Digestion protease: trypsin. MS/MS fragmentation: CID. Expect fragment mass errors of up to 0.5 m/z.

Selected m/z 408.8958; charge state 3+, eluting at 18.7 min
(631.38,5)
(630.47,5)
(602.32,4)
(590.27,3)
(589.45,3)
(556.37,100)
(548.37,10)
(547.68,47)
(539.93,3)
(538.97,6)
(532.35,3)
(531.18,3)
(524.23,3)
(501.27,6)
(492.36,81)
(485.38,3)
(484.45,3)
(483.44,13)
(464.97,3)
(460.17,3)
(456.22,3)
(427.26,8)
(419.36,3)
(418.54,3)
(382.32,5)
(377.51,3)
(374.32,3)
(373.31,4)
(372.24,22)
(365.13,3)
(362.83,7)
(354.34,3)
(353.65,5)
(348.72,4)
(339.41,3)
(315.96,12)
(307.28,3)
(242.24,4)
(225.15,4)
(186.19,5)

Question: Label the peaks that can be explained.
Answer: [(372.24, "y4"), (501.27, "y5 +E"), (492.36, "y9(2+)"), (556.37, "y10(2+) +Q"), (427.26, "b7(2+)"), (483.44, "y9-18(2+)"), (373.31, "y4 isotope")]

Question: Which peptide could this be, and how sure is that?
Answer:
* IQRPTQEPAGK | high

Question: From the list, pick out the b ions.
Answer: b7.